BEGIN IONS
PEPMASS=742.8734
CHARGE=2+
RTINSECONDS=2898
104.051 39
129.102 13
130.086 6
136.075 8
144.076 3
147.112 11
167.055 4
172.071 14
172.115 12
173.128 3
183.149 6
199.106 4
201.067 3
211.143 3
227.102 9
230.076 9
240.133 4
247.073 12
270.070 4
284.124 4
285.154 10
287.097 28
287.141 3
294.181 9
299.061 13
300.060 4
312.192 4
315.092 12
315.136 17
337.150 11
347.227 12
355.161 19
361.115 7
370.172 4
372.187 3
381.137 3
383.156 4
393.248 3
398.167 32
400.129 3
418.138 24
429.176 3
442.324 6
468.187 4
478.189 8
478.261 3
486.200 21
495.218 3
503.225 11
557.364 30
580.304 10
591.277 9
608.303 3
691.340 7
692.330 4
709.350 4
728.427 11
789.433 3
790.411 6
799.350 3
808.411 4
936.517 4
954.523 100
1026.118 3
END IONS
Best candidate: MDNGLPEGNPITVK
ID confidence: confident, 99%
Modifications: none
Monoisotopic mass: 1483.7341 Da
Error: -1.2 ppm
Bond coverage: 8 of 13
From protein: Uncharacterized protein (HMPREF9195_00888, A0AA87NR89)
Location: 451-464
Neutral mass: 1483.732 Da
Assignments:
imm M	104.051
y1-H2O	129.102
y1-NH3	130.086
y1	147.112
b2	247.073
internal PEG	284.124
internal NGL	285.154
internal DNG	287.097
internal PIT-H2O	294.181
internal PIT	312.192
y3	347.227
b3	361.115
internal PEGN	398.167
b4-H2O	400.129
b4	418.138
internal PEGNP	495.218
y5	557.364
internal PEGNPI	608.303
y7	728.427
y9-H2O	936.517
y9	954.523

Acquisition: Sample details: material: cell pellet. Protein digestion was performed with trypsin. Instrument of acquisition: Q Exactive.